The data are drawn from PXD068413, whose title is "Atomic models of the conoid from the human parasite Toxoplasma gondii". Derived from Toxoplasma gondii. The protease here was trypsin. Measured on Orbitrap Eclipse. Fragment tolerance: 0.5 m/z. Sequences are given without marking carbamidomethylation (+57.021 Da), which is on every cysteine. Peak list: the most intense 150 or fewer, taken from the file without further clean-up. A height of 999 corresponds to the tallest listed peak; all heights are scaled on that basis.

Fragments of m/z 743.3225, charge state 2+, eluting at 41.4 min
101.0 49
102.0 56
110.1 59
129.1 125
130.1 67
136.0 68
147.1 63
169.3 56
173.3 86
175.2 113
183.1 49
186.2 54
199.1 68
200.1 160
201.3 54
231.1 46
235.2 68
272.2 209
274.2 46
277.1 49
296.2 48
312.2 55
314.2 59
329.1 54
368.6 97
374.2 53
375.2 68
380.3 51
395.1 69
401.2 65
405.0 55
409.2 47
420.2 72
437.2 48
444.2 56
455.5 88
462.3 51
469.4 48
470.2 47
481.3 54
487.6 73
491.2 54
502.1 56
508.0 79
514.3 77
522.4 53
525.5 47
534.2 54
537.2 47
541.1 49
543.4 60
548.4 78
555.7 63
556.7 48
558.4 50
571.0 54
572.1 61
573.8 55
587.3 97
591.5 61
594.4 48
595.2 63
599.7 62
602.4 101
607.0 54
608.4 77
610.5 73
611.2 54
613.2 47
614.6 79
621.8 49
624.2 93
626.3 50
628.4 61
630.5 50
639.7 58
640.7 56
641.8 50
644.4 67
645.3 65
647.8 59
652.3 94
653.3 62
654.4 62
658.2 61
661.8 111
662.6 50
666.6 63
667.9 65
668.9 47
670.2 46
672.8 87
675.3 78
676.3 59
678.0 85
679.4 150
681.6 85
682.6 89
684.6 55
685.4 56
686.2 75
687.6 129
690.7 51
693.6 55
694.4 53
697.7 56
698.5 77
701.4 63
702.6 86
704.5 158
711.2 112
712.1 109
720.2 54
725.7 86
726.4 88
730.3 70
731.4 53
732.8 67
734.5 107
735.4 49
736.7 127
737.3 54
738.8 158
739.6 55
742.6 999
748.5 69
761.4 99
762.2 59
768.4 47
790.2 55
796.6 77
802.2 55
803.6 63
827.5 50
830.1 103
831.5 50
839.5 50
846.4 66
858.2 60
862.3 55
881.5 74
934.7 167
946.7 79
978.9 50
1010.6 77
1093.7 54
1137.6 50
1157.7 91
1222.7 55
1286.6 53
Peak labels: 175.2 y1 +R | 272.2 y2 +P | 401.2 y3 +E | 548.4 y4 +F | 748.5 y6 +SL | 1010.6 y8 +DM[Oxidation] | 1157.7 y9 +M[Oxidation] | 1286.6 y10 +E | 200.1 b2 +AQ | 329.1 b3 +E | 591.5 b5 +M[Oxidation]D | 183.1 b2-NH3 | 312.2 b3-NH3 | 734.5 p-H2O^2
Suggested sequence: AQEM[Oxidation]DM[Oxidation]SLFEPR (90%)
Molecular formula: C61H96N16O23S2
Explained intensity: 11%
Backbone bonds with an ion: 9 of 11
Protein's organism: Toxoplasma gondii
Order not shown by the fragments: A1-Q2, S7-L8